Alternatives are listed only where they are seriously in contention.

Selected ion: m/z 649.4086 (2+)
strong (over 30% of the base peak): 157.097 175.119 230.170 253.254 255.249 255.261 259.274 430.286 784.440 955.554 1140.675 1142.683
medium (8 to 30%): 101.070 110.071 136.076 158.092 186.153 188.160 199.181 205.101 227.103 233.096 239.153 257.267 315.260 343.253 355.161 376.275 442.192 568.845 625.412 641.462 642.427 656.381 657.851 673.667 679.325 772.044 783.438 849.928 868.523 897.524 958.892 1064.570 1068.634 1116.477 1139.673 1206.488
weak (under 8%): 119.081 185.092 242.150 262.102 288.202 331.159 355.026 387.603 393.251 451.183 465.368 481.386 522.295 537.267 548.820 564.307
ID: (tmt)-LSPEQILIR (0.99)
Mods: a TMT 6/10/11-plex tag on the N-terminus
Elemental formula: C56[13C]4H105N14[15N]O16
Precursor error: +4.5 ppm
Explained intensity: 34%
From protein: Plastin-3 (MGAL_10B016256, A0A8B6C763)
Location: 265-273
Organism: Mytilus galloprovincialis
Neutral mass: 1296.803 Da
Assigned peaks: 101.070 (imm(Q)), 158.092 (y1-NH3), 175.119 (y1), 230.170 (intact tag), 288.202 (y2), 315.260 (a1), 343.253 (b1), 355.161 (int PEQ), 430.286 (b2), 442.192 (int SPEQ), 642.427 (y5), 656.381 (b4), 784.440 (b5), 868.523 (y7), 897.524 (b6), 955.554 (y8)

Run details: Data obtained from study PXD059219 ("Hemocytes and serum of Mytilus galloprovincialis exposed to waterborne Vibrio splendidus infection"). The origin of the sample is Mytilus galloprovincialis. Sample details: run type: fraction series; material: hemocytes; tmt mix: 5 control and 5 Vibrio splendidus infected pools; fraction: high pH fraction 6. Digested with trypsin. Data acquired on LTQ Orbitrap Elite.